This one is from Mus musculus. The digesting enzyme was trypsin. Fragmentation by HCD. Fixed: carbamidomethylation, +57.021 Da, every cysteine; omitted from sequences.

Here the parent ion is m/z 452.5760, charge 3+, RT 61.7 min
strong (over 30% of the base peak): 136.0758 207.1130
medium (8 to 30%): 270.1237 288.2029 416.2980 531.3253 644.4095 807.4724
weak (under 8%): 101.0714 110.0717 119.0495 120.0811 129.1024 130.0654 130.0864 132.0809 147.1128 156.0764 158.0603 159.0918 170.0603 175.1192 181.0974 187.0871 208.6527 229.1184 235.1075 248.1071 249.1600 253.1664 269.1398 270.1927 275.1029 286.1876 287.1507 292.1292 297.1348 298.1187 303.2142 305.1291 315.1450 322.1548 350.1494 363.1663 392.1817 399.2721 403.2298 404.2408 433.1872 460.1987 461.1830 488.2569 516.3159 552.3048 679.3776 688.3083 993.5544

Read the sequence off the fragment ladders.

The precursor at m/z 452.5760 with charge 3+ has a neutral mass of 1354.706 Da.

Stepping through the y ions from the C-terminus, beginning from water plus a proton (19.018):
y1 147.1128: +128.0950 = K
y2 303.2142: +156.1014 = R
y3 416.2980: +113.0838 = L/I
y4 531.3253: +115.0273 = D
y5 644.4095: +113.0842 = L/I
y6 807.4724: +163.0629 = Y
y7 993.5544: +186.0820 = W
From the last y ion to the whole peptide (MH+): 362.16 = an open gap

b series from the N-terminal end, starting value H+ (1.007):
b2 235.1075: +234.1002 = a gap, perhaps A + Y, or F + S, or H + P
b3 363.1663: +128.0588 = Q

From these steps alone: <234.1002>QWYLDLRK. L is written for L/I.

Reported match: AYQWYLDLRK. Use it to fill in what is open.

Gap 234.1002 -> AY (234.100)
Peptide mass: 1354.703 Da (calculated).

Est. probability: 99%
Explained peaks: 101.0714 imm(Q), 129.1024 y(1)-H2O, 130.0864 y(1)-NH3, 136.0758 imm(Y), 147.1128 y(1), 159.0918 imm(W), 207.1130 a(2), 208.6527 y(3)^2, 229.1184 int. LD, 235.1075 b(2), 270.1927 int. LR, 286.1876 y(2)-NH3, 287.1507 int. QW-CO, 292.1292 int. YQ, 303.2142 y(2), 315.1450 int. QW, 322.1548 int. WY-CO, 350.1494 int. WY, 363.1663 b(3), 392.1817 int. YLD, 399.2721 y(3)-NH3, 404.2408 y(6)^2, 416.2980 y(3), 531.3253 y(4), 552.3048 y(8)-H2O^2, 644.4095 y(5), 807.4724 y(6), 993.5544 y(7)